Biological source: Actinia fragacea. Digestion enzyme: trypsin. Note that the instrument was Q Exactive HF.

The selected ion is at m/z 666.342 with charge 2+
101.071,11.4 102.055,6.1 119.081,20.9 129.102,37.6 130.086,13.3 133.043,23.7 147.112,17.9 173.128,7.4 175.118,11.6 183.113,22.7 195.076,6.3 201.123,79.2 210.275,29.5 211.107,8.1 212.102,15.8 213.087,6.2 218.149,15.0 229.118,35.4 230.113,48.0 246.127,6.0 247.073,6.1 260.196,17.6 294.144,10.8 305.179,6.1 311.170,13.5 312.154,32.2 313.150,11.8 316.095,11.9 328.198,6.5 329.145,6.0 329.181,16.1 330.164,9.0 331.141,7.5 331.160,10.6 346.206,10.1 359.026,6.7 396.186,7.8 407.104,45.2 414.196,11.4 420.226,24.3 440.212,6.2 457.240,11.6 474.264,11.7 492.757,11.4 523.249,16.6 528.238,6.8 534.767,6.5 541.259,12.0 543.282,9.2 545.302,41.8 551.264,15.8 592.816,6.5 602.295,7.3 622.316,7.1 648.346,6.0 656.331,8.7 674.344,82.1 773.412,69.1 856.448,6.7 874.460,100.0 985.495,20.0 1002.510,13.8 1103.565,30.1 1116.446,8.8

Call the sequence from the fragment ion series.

With a charge of 2+, the precursor at m/z 666.342 amounts to 1330.669 Da as a neutral molecule.

y ladder, read from the C-terminal end, beginning with water plus a proton (19.018):
y1 147.112: +128.094 = K
y2 218.149: +71.037 = A
y3 346.206: +128.057 = Q
y4 474.264: +128.058 = Q
y5 545.302: +71.038 = A
y6 674.344: +129.042 = E
y7 773.412: +99.068 = V
y8 874.460: +101.048 = T
y9 1002.510: +128.050 = Q
y10 1103.565: +101.055 = T
Beyond the last y ion, up to the whole peptide (MH+): 228.11 = maybe D + L/I, or E + V, or M + P; order not shown

b series read N-terminus first; origin at a proton (1.007):
b2 229.118: +228.111 = maybe D + L/I, or E + V, or M + P; order not shown
b3 330.164: +101.046 = T

Combined: [gap 228.111]TQTVEAQQAK. These steps give only the mass of each gap.

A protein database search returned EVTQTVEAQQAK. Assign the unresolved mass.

228.111 Da is EV, whose residues add up to 228.111.
Total: 1330.673 Da calculated, 1330.669 Da from the precursor.

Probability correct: 0.99
Assigned peaks:
| m/z | ion |
|---|---|
| 101.071 | imm Q |
| 102.055 | a1 |
| 129.102 | y1-H2O |
| 130.086 | y1-NH3 |
| 147.112 | y1 |
| 201.123 | a2 |
| 211.107 | b2-H2O |
| 212.102 | internal TQ-H2O |
| 218.149 | y2 |
| 229.118 | b2 |
| 230.113 | internal TQ |
| 312.154 | b3-H2O |
| 313.150 | internal TQT-H2O |
| 328.198 | y3-H2O |
| 329.145 | internal EAQ |
| 329.181 | y3-NH3 |
| 330.164 | b3 |
| 331.160 | internal TQT |
| 346.206 | y3 |
| 440.212 | b4-H2O |
| 457.240 | y4-NH3 |
| 474.264 | y4 |
| 492.757 | y9-H2O(2+) |
| 541.259 | b5-H2O |
| 543.282 | y10-H2O(2+) |
| 545.302 | y5 |
| 592.816 | y11-H2O(2+) |
| 656.331 | y6-H2O |
| 674.344 | y6 |
| 773.412 | y7 |
| 856.448 | y8-H2O |
| 874.460 | y8 |
| 985.495 | y9-NH3 |
| 1002.510 | y9 |
| 1103.565 | y10 |